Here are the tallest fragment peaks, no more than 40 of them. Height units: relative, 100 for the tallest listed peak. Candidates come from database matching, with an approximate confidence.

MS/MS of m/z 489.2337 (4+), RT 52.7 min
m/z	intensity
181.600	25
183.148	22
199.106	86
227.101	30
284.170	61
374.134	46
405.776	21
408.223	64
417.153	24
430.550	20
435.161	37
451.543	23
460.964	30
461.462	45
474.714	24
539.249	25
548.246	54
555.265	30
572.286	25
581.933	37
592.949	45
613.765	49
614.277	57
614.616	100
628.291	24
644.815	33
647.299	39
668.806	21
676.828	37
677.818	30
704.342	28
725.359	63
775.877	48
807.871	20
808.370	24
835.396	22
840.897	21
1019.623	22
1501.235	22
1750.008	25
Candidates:
* LPEM(ox)LKMFEDRLC(triox)HK (highly likely, 85%)
* another sequence or form (less likely, 15%)
Formula: C83H136N22O26S3
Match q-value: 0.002
Organism: Schistosoma japonicum
Order not fixed by the main ion series: M4-L5, M7-F8, E9-D10, H14-K15
Fragment annotation: 614.616 is y14+++ M+1, 725.359 is y11-H2O++, 284.170 is y2, 614.277 is y14+++, 548.246 is y4, 613.765 is y9++, 775.877 is y12-CH4SO++, 374.134 is int. PEM(ox), 581.933 is y13+++, 435.161 is y3, 677.818 is y10++, 460.964 is y14++++, 704.342 is y5, 539.249 is y8-H2O++, 808.370 is y12++ M+1, 417.153 is y3-H2O, 474.714 is y7++, 183.148 is a2, 668.806 is y10-H2O++, 807.871 is y12++

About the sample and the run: Sample origin: Mus musculus. Experimental condition: material: neutrophils; treatment: fMLP; bait GST-Rac1-G15A; extract: GST-Rac1-G15A pull-down, high-pH reversed-phase fractions. Proteins were subjected to digestion with trypsin. MS instrument: Orbitrap Fusion Lumos | fragmentation: HCD.